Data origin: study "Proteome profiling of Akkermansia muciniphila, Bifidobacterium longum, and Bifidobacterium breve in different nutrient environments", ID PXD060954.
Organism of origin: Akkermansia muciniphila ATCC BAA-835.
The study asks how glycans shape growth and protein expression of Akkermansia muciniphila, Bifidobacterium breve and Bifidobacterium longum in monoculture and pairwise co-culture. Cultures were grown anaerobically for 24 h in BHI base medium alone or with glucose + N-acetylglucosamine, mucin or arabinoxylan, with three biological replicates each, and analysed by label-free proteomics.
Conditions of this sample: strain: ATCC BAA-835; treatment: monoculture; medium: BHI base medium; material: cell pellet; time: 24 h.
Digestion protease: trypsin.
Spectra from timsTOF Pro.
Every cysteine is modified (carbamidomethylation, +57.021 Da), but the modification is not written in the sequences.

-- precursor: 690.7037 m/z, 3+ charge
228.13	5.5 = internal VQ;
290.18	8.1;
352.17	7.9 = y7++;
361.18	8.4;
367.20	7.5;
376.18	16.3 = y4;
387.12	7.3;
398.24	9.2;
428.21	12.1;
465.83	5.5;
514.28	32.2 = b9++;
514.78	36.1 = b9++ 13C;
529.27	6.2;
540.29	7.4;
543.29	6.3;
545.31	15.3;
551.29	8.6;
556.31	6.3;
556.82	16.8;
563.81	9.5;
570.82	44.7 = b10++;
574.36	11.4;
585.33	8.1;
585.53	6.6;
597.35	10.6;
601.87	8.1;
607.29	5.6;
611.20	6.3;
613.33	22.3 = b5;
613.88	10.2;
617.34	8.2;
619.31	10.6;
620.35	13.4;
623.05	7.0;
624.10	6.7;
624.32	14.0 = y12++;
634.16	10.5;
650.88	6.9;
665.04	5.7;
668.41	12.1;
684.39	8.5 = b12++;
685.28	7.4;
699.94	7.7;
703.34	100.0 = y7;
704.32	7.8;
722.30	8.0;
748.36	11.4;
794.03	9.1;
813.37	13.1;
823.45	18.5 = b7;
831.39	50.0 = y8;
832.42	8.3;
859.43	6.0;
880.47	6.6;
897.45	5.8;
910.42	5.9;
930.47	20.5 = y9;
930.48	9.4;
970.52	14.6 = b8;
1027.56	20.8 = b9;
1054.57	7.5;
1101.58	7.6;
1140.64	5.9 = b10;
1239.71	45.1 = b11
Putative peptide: LDRDIPIFGLVQPMVDGGK (confidence 90%)
Elemental formula: C93H152N24O27S
Matched intensity: 53%
Bonds covered: 8 of 18
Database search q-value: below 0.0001
Organism: Akkermansia muciniphila
Residues the ladder does not order: L1-I5, P6-I7, P13-V15, D16-K19